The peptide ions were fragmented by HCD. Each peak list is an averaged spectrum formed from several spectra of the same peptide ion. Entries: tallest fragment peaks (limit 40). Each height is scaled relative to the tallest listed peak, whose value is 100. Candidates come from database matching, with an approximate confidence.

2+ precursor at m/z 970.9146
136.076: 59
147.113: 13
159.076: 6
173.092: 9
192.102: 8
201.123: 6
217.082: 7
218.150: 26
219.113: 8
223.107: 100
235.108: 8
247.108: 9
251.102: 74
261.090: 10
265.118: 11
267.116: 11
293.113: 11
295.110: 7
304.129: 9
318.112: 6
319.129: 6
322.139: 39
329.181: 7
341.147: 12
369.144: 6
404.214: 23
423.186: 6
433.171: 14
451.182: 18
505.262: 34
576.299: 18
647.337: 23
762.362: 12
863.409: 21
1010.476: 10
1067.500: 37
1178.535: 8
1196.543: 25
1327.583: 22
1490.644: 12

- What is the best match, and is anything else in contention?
  SYAEYMEGFTDAATGEAK
ID confidence: 99%

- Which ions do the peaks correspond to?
  136.08 is immonium Y; 147.11 is y1; 159.08 is internal TG; 173.09 is internal AT; 201.12 is y2-NH3; 217.08 is internal TD; 218.15 is y2; 223.11 is a2; 235.11 is internal YA; 251.10 is b2; 261.09 is internal ME; 265.12 is internal EY-CO; 267.12 is internal YM-CO; 293.11 is internal EY; 295.11 is internal YM; 304.13 is b3-H2O; 318.11 is internal MEG; 322.14 is b3; 329.18 is y3-H2O; 404.21 is y4; 423.19 is a4; 433.17 is b4-H2O; 451.18 is b4; 505.26 is y5; 576.30 is y6; 647.34 is y7; 762.36 is y8; 863.41 is y9; 1010.48 is y10; 1067.50 is y11; 1178.54 is y12-H2O; 1196.54 is y12; 1327.58 is y13; 1490.64 is y14

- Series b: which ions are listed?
  b2, b3 and b4.

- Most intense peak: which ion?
  The annotation at m/z 223.107 is a2, which stands for the first 2 residues (SY), charge 1+, minus CO.